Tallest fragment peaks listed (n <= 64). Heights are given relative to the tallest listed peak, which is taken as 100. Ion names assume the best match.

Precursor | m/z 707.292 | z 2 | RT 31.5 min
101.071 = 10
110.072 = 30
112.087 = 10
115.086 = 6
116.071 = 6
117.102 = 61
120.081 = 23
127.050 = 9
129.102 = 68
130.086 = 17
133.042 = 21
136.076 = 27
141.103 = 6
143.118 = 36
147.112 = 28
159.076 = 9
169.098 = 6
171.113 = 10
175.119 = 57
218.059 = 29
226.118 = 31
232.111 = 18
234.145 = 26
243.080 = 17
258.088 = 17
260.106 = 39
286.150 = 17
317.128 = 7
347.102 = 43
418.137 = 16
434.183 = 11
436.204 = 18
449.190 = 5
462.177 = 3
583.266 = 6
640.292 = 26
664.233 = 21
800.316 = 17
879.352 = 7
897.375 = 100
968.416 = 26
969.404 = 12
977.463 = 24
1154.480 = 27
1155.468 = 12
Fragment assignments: 147.112 y1, 234.145 y2, 436.204 y4, 583.266 y5, 640.292 y6, 800.316 y7, 897.375 y8, 449.190 y8^2, 968.416 y9, 1154.480 y11, 260.106 b2, 317.128 b3, 129.102 y1-H2O, 130.086 y1-NH3, 232.111 a2, 347.102 C(+57.02)GE internal, 418.137 C(+57.02)GEA internal, 462.177 PC(+57.02)GF internal, 120.081 imm F, 133.042 imm C(cam)
Interpretation: VC(+57.02)GEAPC(+57.02)GFSDSK (confidence 99%)
Modifications: carbamidomethylation on C2 and carbamidomethylation on C7
Chemical formula: C57H88N16O22S2
Theoretical neutral mass: 1412.5701 Da
Explained intensity: 53%
Bond coverage: 10 of 12
Source protein: Metal tolerance protein 1 (MTP1, Q9ZT63)
Position in protein: 30-42
Precursor neutral mass: 1412.569 Da
Stretches of unproven order: V1-C2, S10-D11

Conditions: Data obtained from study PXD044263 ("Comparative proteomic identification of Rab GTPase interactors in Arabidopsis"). The sample material stems from Arabidopsis thaliana. Experimental condition: strain: Col-0; material: roots; treatment: naphthyl acetic acid; dose: 5 µM; time: 3 days after treatment (17 days growth); medium: 0.3x Murashige and Skoog, 1% sucrose, liquid; extract: anti-GFP co-immunoprecipitation of crosslinked microsomes. Protein cleavage by trypsin. The data come from Q Exactive.